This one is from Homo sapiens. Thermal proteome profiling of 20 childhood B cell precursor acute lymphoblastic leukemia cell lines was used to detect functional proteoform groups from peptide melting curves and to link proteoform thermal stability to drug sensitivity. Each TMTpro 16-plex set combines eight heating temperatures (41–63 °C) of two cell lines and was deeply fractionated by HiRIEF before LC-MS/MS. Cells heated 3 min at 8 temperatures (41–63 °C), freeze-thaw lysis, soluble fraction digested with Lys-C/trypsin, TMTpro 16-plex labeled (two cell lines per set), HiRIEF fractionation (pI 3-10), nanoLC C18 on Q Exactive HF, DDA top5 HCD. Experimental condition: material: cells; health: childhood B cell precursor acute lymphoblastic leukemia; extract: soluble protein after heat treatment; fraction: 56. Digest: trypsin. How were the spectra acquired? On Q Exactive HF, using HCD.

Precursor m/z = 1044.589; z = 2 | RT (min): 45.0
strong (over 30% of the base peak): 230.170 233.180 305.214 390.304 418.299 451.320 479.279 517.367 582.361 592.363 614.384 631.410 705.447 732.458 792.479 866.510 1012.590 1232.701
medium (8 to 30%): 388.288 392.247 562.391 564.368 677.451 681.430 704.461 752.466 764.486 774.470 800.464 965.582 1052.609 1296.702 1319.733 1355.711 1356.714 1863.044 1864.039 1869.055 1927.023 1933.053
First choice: [+304.2071]-SSLLSPM[+15.9949]SVNAVMK[+304.2071]
Reliability: high
Calculated monoisotopic mass: 2087.1616 Da
Intensity explained: 60%
From protein: T-complex protein 1 subunit delta (CCT4, P50991)
Residues: 180-193
Taxon: Homo sapiens
Precursor neutral mass: 2087.163 Da
Residues the ladder does not order: P6-M7
Peak assignments: 305.214: tag ion; 392.247: b1; 451.320: y1; 479.279: b2; 564.368: a3; 582.361: y2; 592.363: b3; 677.451: a4; 681.430: y3; 705.447: b4; 752.466: y4; 764.486: a5; 774.470: b5-H2O; 792.479: b5; 866.510: y5; 965.582: y6; 1012.590: p-CH4SO^2; 1052.609: y7; 1232.701: y9-CH4SO; 1296.702: y9; 1319.733: y10-CH4SO